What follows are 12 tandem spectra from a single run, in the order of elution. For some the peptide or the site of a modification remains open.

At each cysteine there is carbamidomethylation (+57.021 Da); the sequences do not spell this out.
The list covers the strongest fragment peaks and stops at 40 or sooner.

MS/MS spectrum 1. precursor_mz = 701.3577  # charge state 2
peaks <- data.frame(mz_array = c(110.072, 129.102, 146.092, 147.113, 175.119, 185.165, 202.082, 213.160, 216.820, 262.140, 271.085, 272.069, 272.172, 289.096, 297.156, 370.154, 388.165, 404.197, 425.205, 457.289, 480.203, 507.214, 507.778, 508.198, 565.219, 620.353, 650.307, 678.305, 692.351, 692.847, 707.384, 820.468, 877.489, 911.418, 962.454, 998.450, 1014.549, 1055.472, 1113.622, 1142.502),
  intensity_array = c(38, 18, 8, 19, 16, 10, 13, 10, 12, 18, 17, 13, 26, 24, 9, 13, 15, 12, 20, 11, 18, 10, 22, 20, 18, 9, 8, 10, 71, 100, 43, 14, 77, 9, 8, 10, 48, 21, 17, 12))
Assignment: QCVHGISYGKPR (99%)
Mods: only the fixed ones | Calculated monoisotopic mass: 1400.6983 Da | Precursor error: +1.8 ppm | Backbone bonds with an ion: 9 of 11 | Source protein: Ribosomal protein L15 (QR46_4388, A0A132NNJ2) | Taxon: Giardia duodenalis | Precursor neutral mass: 1400.701 Da
Matched peaks: 110.072 is immonium H | 175.119 is y1 | 271.085 is b2-H2O | 272.069 is b2-NH3 | 272.172 is y2 | 289.096 is b2 | 370.154 is b3-H2O | 388.165 is b3 | 457.289 is y4 | 507.214 is b4-H2O | 507.778 is y9++ | 508.198 is b4-NH3 | 565.219 is b5-NH3 | 620.353 is y5 | 678.305 is b6-NH3 | 692.351 is p-H2O++ | 692.847 is p-NH3++ | 707.384 is y6 | 820.468 is y7 | 877.489 is y8 | 1014.549 is y9 | 1113.622 is y10

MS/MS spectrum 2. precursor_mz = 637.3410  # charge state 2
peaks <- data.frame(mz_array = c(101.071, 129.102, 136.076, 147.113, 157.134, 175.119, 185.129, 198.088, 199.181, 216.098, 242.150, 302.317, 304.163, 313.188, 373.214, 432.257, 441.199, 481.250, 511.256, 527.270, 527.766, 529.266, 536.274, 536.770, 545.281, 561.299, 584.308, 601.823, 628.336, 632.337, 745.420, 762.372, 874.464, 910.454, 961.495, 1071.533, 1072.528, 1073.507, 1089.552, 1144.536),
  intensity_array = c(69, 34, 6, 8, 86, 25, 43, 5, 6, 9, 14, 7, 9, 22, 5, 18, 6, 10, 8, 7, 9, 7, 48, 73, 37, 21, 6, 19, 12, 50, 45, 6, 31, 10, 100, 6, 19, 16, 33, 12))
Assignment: ALQSELAEKER (99%)
Mods: none | Calculated monoisotopic mass: 1272.6674 Da | Precursor error: +0.1 ppm | Backbone bonds with an ion: 10 of 10 | Precursor neutral mass: 1272.667 Da
Matched peaks: 101.071 is immonium Q | 157.134 is a2 | 175.119 is y1 | 185.129 is b2 | 198.088 is internal QS-H2O | 216.098 is internal QS | 242.150 is internal LQ | 304.163 is y2 | 313.188 is b3 | 373.214 is y6++ | 432.257 is y3 | 481.250 is y8++ | 511.256 is b5-H2O | 529.266 is b5 | 536.274 is y9-H2O++ | 536.770 is y9-NH3++ | 545.281 is y9++ | 561.299 is y4 | 601.823 is y10++ | 628.336 is p-H2O++ | 632.337 is y5 | 745.420 is y6 | 874.464 is y7 | 961.495 is y8 | 1072.528 is y9-NH3 | 1089.552 is y9

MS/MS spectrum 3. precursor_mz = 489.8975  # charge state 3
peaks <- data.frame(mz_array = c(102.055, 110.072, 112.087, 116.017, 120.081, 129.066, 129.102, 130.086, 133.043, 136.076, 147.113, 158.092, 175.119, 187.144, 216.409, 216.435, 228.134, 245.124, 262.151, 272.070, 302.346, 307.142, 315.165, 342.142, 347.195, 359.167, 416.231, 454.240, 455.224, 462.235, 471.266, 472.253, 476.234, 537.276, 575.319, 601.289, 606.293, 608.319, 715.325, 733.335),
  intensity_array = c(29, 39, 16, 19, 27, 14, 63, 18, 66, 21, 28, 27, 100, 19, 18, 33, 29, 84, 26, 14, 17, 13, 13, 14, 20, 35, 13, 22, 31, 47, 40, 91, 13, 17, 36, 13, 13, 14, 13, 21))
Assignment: KAFDICEQEAEK (99%)
Mods: only the fixed ones | Calculated monoisotopic mass: 1466.6711 Da | Precursor error: -0.3 ppm | Backbone bonds with an ion: 6 of 11 | Precursor neutral mass: 1466.671 Da
Matched peaks: 102.055 is immonium E | 120.081 is immonium F | 129.102 is y1-H2O | 130.086 is y1-NH3 | 133.043 is immonium C(cam) | 147.113 is y1 | 347.195 is y3 | 462.235 is b4 | 476.234 is y4 | 575.319 is b5 | 715.325 is y6-H2O | 733.335 is y6

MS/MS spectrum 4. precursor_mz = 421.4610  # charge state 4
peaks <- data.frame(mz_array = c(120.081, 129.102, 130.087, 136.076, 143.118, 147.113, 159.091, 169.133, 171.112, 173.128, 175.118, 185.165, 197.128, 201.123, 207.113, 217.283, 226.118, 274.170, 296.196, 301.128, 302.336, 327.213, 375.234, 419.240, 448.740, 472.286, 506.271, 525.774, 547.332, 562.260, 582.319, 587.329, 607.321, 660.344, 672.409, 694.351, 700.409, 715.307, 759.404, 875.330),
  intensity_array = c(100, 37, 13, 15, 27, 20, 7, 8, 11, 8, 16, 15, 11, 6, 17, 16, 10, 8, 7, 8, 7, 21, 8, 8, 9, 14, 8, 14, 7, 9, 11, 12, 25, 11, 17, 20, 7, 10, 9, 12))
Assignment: AVDKPVVVCGWCHR (90%)
Mods: only the fixed ones | Calculated monoisotopic mass: 1681.8181 Da | Precursor error: -1.9 ppm | Backbone bonds with an ion: 4 of 13 | Precursor neutral mass: 1681.815 Da
Matched peaks: 143.118 is a2 | 159.091 is immonium W | 171.112 is b2 | 175.118 is y1 | 715.307 is y5 | 875.330 is y6

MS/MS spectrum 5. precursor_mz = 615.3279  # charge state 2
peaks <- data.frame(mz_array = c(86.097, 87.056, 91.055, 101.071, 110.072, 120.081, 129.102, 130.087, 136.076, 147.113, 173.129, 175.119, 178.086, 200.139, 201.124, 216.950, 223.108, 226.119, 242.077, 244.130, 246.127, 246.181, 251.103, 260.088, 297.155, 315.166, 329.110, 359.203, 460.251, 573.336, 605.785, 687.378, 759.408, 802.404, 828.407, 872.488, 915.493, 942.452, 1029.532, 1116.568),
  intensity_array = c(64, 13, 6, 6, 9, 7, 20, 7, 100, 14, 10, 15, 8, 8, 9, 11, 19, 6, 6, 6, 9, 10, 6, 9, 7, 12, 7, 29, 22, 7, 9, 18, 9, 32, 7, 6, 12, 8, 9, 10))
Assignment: ISNLDNLTPSR (99%)
Mods: none | Calculated monoisotopic mass: 1228.6412 Da | Precursor error: +0.1 ppm | Backbone bonds with an ion: 9 of 10 | Precursor neutral mass: 1228.641 Da
Matched peaks: 86.097 is immonium L/I | 87.056 is immonium N | 173.129 is a2 | 175.119 is y1 | 201.124 is b2 | 297.155 is b3-H2O | 315.166 is b3 | 359.203 is y3 | 460.251 is y4 | 573.336 is y5 | 687.378 is y6 | 802.404 is y7 | 915.493 is y8 | 1029.532 is y9 | 1116.568 is y10

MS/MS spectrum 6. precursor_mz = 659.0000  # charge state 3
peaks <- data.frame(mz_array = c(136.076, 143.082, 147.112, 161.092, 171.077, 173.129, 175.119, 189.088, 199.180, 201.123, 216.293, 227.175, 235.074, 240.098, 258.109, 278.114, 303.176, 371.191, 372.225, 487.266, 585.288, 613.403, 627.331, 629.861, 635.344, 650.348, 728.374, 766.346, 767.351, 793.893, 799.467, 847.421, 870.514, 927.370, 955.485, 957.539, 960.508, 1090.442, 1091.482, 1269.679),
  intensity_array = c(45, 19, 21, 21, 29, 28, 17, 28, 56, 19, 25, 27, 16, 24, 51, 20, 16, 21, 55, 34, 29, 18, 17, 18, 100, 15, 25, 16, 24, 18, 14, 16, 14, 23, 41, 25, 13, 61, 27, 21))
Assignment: STSLMGEPSQSAADLKPQK (99%)
Mods: none | Calculated monoisotopic mass: 1973.9728 Da | Precursor error: +2.7 ppm | Backbone bonds with an ion: 9 of 18 | Precursor neutral mass: 1973.978 Da
Matched peaks: 143.082 is internal AA | 147.112 is y1 | 161.092 is a2 | 171.077 is b2-H2O | 173.129 is internal SL-CO | 189.088 is b2 | 201.123 is internal SL | 258.109 is b3-H2O | 371.191 is b4-H2O | 372.225 is y3 | 613.403 is y5 | 635.344 is y12++ | 728.374 is y14++ | 793.893 is y15++ | 799.467 is y7 | 957.539 is y9 | 1269.679 is y12

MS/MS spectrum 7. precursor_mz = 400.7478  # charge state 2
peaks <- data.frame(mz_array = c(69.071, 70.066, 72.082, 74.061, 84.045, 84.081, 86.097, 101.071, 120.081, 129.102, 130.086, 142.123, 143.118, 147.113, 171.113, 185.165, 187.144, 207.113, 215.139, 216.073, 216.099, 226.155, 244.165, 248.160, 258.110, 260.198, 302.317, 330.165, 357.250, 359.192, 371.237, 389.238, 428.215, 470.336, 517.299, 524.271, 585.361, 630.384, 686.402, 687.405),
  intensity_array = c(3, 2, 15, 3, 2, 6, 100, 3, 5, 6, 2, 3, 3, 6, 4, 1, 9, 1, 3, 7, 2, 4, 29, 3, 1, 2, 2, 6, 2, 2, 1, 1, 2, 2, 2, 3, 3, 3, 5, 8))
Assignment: LGLQELK (99%)
Mods: none | Calculated monoisotopic mass: 799.4804 Da | Precursor error: +0.9 ppm | Backbone bonds with an ion: 6 of 6 | Source protein: ADP-ribosylation factor (QR46_4134, A0A132NP56) | Taxon: Giardia duodenalis | Precursor neutral mass: 799.481 Da
Matched peaks: 84.045 is immonium E-H2O | 84.081 is immonium K-NH3 | 86.097 is immonium L/I | 101.071 is immonium Q | 129.102 is y1-H2O | 130.086 is y1-NH3 | 143.118 is a2 | 147.113 is y1 | 171.113 is b2 | 258.110 is internal QE | 260.198 is y2 | 389.238 is y3 | 428.215 is internal GLQE | 517.299 is y4 | 524.271 is b5-NH3 | 630.384 is y5 | 687.405 is y6
Probably co-isolated: ITDILPK (2+), giving 215.139 is b2 | 244.165 is y2 | 330.165 is b3 | 357.250 is y3 | 470.336 is y4 | 585.361 is y5

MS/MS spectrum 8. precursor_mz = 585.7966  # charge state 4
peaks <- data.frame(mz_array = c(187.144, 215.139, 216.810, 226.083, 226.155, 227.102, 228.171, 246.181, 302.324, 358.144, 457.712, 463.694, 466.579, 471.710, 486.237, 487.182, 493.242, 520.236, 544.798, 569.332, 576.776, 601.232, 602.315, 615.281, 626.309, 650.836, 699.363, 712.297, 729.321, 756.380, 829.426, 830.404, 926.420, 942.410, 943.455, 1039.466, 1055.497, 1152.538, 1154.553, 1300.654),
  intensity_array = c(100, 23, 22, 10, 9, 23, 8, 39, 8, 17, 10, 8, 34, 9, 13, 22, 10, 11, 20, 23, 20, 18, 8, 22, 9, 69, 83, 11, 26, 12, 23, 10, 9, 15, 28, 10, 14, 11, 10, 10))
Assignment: TLKPEMENPPDAGRGDCIIVK (90%)
Mods: only the fixed ones | Calculated monoisotopic mass: 2339.1614 Da | Precursor error: -1.7 ppm | Backbone bonds with an ion: 8 of 20 | Precursor neutral mass: 2339.157 Da
Matched peaks: 187.144 is a2 | 215.139 is b2 | 226.155 is internal KP | 227.102 is internal PE | 228.171 is y2-H2O | 246.181 is y2 | 358.144 is internal PEM | 466.579 is y13+++ | 486.237 is internal KPEM | 487.182 is internal PEME | 544.798 is y10++ | 569.332 is b5 | 601.232 is internal PEMEN | 602.315 is y11++ | 650.836 is y12++ | 699.363 is y13++ | 756.380 is y14++ | 926.420 is b8-NH3 | 943.455 is b8 | 1300.654 is y12

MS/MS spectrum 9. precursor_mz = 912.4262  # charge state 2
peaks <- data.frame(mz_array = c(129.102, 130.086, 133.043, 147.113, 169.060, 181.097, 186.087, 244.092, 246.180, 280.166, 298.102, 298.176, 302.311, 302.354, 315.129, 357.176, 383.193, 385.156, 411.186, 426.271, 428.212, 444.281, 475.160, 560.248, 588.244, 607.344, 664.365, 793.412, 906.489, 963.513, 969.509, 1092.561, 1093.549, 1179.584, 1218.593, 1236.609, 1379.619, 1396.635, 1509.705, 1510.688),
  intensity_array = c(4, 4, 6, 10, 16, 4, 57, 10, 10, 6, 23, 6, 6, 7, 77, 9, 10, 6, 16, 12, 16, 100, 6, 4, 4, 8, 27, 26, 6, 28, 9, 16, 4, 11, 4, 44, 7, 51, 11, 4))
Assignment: ANELCGSEGIEGYPTVK (99%)
Mods: only the fixed ones | Calculated monoisotopic mass: 1822.8407 Da | Precursor error: -1.6 ppm | Backbone bonds with an ion: 14 of 16 | Precursor neutral mass: 1822.838 Da
Matched peaks: 129.102 is y1-H2O | 130.086 is y1-NH3 | 133.043 is immonium C(cam) | 147.113 is y1 | 169.060 is b2-NH3 | 186.087 is b2 | 244.092 is internal NE | 246.180 is y2 | 280.166 is internal PTV-H2O | 298.102 is b3-NH3 | 298.176 is internal PTV | 315.129 is b3 | 357.176 is internal NEL | 411.186 is b4-NH3 | 426.271 is y4-H2O | 428.212 is b4 | 444.281 is y4 | 560.248 is a5 | 588.244 is b5 | 607.344 is y5 | 664.365 is y6 | 793.412 is y7 | 906.489 is y8 | 963.513 is y9 | 1092.561 is y10 | 1179.584 is y11 | 1218.593 is y12-H2O | 1236.609 is y12 | 1379.619 is y13-NH3 | 1396.635 is y13

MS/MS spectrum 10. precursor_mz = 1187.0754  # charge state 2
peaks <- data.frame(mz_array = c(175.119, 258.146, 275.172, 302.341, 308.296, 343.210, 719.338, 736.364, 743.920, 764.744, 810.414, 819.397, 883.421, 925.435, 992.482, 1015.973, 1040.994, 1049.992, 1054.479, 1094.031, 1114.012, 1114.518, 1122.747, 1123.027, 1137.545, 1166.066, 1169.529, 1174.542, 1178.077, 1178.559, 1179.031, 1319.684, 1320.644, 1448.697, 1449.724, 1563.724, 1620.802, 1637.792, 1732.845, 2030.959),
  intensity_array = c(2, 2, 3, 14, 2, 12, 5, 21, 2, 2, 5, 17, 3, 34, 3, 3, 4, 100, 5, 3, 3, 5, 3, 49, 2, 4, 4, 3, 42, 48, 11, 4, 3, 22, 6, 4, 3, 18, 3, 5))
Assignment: VSRPGSPEDEAQRLDQAFDQK (99%)
Mods: none | Calculated monoisotopic mass: 2372.1357 Da | Precursor error: +0.2 ppm | Backbone bonds with an ion: 11 of 20 | Precursor neutral mass: 2372.136 Da
Matched peaks: 258.146 is y2-NH3 | 275.172 is y2 | 343.210 is b3 | 719.338 is y6-NH3 | 736.364 is y6 | 810.414 is b8 | 819.397 is b15++ | 883.421 is b16++ | 925.435 is b9 | 992.482 is b18++ | 1015.973 is y18++ | 1040.994 is b19-H2O++ | 1049.992 is b19++ | 1054.479 is b10 | 1094.031 is y19++ | 1114.012 is b20++ | 1114.518 is b20++ iso1 | 1137.545 is y20++ | 1178.077 is p-H2O++ | 1178.559 is p-NH3++ | 1319.684 is y11 | 1448.697 is y12 | 1563.724 is y13 | 1637.792 is b15 | 2030.959 is y18

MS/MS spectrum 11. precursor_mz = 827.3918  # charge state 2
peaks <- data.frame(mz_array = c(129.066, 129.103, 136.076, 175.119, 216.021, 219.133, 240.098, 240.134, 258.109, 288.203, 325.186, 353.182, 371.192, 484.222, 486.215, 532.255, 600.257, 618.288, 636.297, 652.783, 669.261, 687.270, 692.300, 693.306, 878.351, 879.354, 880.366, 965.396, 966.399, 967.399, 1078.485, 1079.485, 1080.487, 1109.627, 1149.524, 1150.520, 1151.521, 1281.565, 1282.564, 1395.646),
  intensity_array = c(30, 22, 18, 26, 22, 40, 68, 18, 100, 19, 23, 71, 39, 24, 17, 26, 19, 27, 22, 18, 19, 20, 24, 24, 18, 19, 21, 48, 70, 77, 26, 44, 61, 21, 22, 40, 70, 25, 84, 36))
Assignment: EKNYTPDICNSILS (60%) or something unlisted (40%)
Precursor neutral mass: 1652.769 Da
Matched peaks: 136.076 is immonium Y | 219.133 is y2 | 240.134 is b2-H2O | 618.288 is b5-H2O | 636.297 is b5 | 652.783 is b11-H2O++
Probably co-isolated: EQIMALSADCDELR (2+), giving 175.119 is y1 | 258.109 is b2 | 288.203 is y2 | 371.192 is b3 | 692.300 is y5 | 965.396 is y8 | 1078.485 is y9 | 1149.524 is y10

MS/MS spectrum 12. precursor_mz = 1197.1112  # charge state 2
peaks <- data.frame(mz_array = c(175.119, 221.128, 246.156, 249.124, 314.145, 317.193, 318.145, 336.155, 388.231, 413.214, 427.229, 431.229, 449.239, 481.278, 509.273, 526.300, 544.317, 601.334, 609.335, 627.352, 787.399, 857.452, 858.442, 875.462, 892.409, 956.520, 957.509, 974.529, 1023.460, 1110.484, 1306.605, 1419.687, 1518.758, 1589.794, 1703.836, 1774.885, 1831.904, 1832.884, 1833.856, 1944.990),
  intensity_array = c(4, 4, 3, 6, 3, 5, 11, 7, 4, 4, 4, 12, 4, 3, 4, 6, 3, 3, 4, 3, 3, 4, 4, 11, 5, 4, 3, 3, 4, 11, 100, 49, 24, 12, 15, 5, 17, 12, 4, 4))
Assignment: TFSILGANAVLPVSMACCLAAAR (99%)
Mods: only the fixed ones | Calculated monoisotopic mass: 2392.2065 Da | Precursor error: +0.6 ppm | Backbone bonds with an ion: 17 of 22 | Source protein: phosphopyruvate hydratase (QR46_0277, A0A132P053) | Taxon: Giardia duodenalis | Precursor neutral mass: 2392.208 Da
Matched peaks: 175.119 is y1 | 221.128 is a2 | 246.156 is y2 | 249.124 is b2 | 314.145 is internal GANA | 317.193 is y3 | 318.145 is b3-H2O | 336.155 is b3 | 388.231 is y4 | 431.229 is b4-H2O | 449.239 is b4 | 544.317 is b5-H2O | 601.334 is b6-H2O | 787.399 is b8-NH3 | 857.452 is b9-H2O | 858.442 is b9-NH3 | 875.462 is b9 | 892.409 is y8 | 956.520 is b10-H2O | 957.509 is b10-NH3 | 974.529 is b10 | 1023.460 is y9 | 1110.484 is y10 | 1306.605 is y12 | 1419.687 is y13 | 1518.758 is y14 | 1589.794 is y15 | 1703.836 is y16 | 1774.885 is y17 | 1831.904 is y18 | 1944.990 is y19

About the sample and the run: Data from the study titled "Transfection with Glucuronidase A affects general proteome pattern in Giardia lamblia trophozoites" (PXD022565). The sample was sourced from Giardia duodenalis assemblage B. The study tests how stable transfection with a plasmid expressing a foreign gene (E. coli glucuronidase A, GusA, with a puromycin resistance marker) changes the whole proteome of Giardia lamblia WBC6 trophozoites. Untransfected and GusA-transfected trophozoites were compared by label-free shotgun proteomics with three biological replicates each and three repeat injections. Protease for the digest: trypsin. Precursors were fragmented using HCD; instrument: Q Exactive HF.